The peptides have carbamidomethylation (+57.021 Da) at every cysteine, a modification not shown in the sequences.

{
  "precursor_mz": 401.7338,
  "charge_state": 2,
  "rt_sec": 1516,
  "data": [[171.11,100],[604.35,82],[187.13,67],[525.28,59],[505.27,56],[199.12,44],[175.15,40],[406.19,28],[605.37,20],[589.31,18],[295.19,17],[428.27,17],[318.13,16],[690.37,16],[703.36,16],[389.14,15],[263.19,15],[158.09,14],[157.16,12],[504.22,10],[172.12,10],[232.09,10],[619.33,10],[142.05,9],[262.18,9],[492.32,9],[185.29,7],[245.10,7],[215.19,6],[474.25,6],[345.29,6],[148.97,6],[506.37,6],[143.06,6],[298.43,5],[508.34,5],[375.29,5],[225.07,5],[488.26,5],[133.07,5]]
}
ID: VVVVACR
Reliability: confident, 99%
Modifications: only the fixed ones; Molecular formula: C34H63N11O9S; Error: -0.1 ppm; Backbone bonds with an ion: 5 of 6; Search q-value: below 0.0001; Protein's organism: Mycolicibacterium smegmatis
Identified fragments: 157.16 -> y1-H2O, 158.09 -> y1-NH3, 171.11 -> a2, 175.15 -> y1, 199.12 -> b2, 318.13 -> y2-NH3, 389.14 -> y3-NH3, 406.19 -> y3, 488.26 -> y4-NH3, 505.27 -> y4, 506.37 -> y4 13C, 604.35 -> y5, 605.37 -> y5 13C, 703.36 -> y6

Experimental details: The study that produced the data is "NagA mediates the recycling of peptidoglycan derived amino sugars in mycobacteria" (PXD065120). The sample is from Mycolicibacterium smegmatis. The sample: material: whole cells; medium: Middlebrook 7H9; time: mid-exponential phase (OD600 0.8); genotype: nagA deletion mutant. Proteins were cut into peptides with trypsin. Recorded on Orbitrap Fusion. The fragment scans are low resolution (about ±0.5 m/z).